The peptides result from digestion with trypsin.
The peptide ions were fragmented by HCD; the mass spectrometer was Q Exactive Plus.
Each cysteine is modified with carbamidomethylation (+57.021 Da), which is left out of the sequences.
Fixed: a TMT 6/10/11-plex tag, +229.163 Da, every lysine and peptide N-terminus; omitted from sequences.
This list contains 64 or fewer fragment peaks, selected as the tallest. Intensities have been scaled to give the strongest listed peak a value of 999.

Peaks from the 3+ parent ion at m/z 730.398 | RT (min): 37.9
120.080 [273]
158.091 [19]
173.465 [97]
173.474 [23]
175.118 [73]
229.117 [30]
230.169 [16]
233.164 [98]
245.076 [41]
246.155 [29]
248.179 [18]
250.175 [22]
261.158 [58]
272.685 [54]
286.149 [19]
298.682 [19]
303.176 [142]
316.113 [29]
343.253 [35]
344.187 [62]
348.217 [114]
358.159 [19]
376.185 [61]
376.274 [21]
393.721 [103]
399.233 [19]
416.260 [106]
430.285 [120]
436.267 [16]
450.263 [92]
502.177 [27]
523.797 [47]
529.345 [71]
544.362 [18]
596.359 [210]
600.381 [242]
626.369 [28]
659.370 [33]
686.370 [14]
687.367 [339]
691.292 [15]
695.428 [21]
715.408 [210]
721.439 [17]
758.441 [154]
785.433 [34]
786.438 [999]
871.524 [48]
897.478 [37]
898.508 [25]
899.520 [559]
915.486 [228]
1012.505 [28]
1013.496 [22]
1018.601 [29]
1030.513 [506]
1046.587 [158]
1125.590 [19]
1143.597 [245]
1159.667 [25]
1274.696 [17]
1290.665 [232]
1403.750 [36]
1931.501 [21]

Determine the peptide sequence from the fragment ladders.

Taking the precursor at m/z 730.398 with its charge of 3+, we get a neutral mass of 2188.172 Da.

With water plus a proton (19.018) as the starting point, the y ladder from the C-terminus reads:
y1 175.118: +156.100 = R
y2 246.155: +71.037 = A
y3 303.176: +57.021 = G
y4 416.260: +113.084 = L/I
y5 529.345: +113.085 = L/I
y6 600.381: +71.036 = A
y7 715.408: +115.027 = D
y9 915.486: +200.078 = a gap that may be A + E (this step gives no order)
y10 1030.513: +115.027 = D
y11 1143.597: +113.084 = L/I
y12 1290.665: +147.068 = F
Going from the last y ion to the whole peptide (MH+): 898.51 = an unassigned stretch

b ions in order from the N-terminus, measured from a proton (1.007):
b1 343.253: +342.246 = L/I with the terminal +229.16
b2 430.285: +87.032 = S
b4 687.367: +257.082 = a gap that may be C(+57.02) + P, or E + Q (this step gives no order)
b5 786.438: +99.071 = V
b6 899.520: +113.082 = L/I
b7 1046.587: +147.067 = F
b8 1159.667: +113.080 = L/I
b9 1274.696: +115.029 = D
b10 1403.750: +129.054 = E

The complement of y 715.408 lies 71.03 from b 1403.750: A

Result: LS<257.082>VLFLDEADALLGAR, incomplete where a mass is shown. I and L are not distinguished.

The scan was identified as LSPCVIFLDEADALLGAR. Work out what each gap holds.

257.082 = PC(cam) (calculated 257.083)
Peptide mass: 2188.176 Da (calculated).

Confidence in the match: 99%
Peaks accounted for: immonium F = 120.080; y1-NH3 = 158.091; y1 = 175.118; int. LD = 229.117; whole tag = 230.169; int. IF-CO = 233.164; int. DE = 245.076; y2 = 246.155; int. IF = 261.158; y3-NH3 = 286.149; y3 = 303.176; int. DEA = 316.113; b1 = 343.253; int. LDE = 358.159; int. FLD = 376.185; y4-NH3 = 399.233; y4 = 416.260; b2 = 430.285; y5 = 529.345; y6 = 600.381; a4 = 659.370; b4 = 687.367; y7 = 715.408; a5 = 758.441; b5 = 786.438; a6 = 871.524; y9-H2O = 897.478; b6 = 899.520; y9 = 915.486; y10-H2O = 1012.505; y10-NH3 = 1013.496; y10 = 1030.513; b7 = 1046.587; y11-H2O = 1125.590; y11 = 1143.597; b8 = 1159.667; b9 = 1274.696; y12 = 1290.665; b10 = 1403.750